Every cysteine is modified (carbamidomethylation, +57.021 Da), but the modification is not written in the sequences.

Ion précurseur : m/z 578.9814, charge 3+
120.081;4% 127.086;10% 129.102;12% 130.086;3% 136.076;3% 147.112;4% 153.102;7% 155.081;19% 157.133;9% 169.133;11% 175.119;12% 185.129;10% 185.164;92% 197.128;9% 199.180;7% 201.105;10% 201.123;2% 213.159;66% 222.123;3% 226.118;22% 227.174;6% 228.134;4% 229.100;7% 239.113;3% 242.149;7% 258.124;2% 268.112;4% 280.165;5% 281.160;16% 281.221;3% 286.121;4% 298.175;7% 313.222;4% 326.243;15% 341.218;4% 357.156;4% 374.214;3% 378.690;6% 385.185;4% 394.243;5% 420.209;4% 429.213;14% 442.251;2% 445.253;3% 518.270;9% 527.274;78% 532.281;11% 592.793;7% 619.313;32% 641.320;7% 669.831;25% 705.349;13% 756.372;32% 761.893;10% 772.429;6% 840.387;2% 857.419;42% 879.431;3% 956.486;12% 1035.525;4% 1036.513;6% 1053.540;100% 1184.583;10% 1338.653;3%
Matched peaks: 175.119: y_1; 374.214: y_3; 445.253: y_4; 532.281: y_5; 619.313: y_6; 756.372: y_7; 378.690: y_7 2+; 857.419: y_8; 429.213: y_8 2+; 956.486: y_9; 1053.540: y_10; 527.274: y_10 2+; 1184.583: y_11; 592.793: y_11 2+; 641.320: y_12 2+; 1338.653: y_13; 669.831: y_13 2+; 705.349: y_14 2+; 761.893: y_15 2+; 213.159: b_2; 326.243: b_3; 840.387: y_8-NH3; 420.209: y_8-H2O 2+; 1035.525: y_10-H2O; 1036.513: y_10-NH3; 518.270: y_10-H2O 2+; 185.164: a_2; 127.086: internal-GP-CO; 155.081: internal-GP; 157.133: internal-LA-CO; 169.133: internal-PV-CO; 185.129: internal-LA; 197.128: internal-PV; 199.180: internal-IL-CO; 201.105: internal-PM-CO; 201.123: internal-VT; 226.118: internal-AGP; 227.174: internal-IL; 229.100: internal-PM; 239.113: internal-TH; 242.149: internal-LAG; 280.165: internal-PVT-H2O; 286.121: internal-GPM; 298.175: internal-PVT; 357.156: internal-AGPM
Best candidate: VILAGPMPVTHSSAAQR
Match confidence: very high
Error: -1.3 ppm
Intensity explained: 89%
Bond coverage: 14 of 16
Stretches of unproven order: V1-I2, A15-Q16

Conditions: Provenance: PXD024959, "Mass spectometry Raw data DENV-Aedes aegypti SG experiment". Species in the dataset: Aedes aegypti and Dengue virus. The protease used was trypsin.